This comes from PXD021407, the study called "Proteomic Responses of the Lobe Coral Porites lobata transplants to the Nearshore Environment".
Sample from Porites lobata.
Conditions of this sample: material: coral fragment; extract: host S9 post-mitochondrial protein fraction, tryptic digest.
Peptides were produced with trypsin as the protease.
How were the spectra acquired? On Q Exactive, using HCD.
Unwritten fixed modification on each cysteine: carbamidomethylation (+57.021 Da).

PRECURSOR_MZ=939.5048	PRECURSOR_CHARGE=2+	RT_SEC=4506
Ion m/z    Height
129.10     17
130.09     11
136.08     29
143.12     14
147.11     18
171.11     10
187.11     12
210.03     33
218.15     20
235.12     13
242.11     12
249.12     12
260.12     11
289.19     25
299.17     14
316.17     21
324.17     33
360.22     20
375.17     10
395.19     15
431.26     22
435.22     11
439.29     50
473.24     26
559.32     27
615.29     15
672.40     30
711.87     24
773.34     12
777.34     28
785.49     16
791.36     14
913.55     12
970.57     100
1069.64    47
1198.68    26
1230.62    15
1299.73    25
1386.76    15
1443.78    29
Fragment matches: 147.11 y(1) +K, 218.15 y(2) +A, 289.19 y(3) +A, 360.22 y(4) +A, 431.26 y(5) +A, 559.32 y(6) +Q, 672.40 y(7) +I, 785.49 y(8) +I, 913.55 y(9) +Q, 970.57 y(10) +G, 1069.64 y(11) +V, 1198.68 y(12) +E, 1299.73 y(13) +T, 1386.76 y(14) +S, 1443.78 y(15) +G, 187.11 b(2) +VS, 435.22 b(4) +FT, 129.10 y(1)-H2O, 130.09 y(1)-NH3, 316.17 b(3)-H2O, 791.36 b(8)-H2O, 249.12 int. FT, 299.17 int. GQI
Putative IDs:
1. VSFTGSTEVGQIIQAAAAK [0.99]
Modified residues: none
Chemical formula: C82H136N22O28
Matched intensity: 61%
Bond coverage: 16 of 18
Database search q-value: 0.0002
Species: Porites lobata
Measured neutral mass: 1876.995 Da
Residues whose order the peaks leave open: V1-S2, F3-T4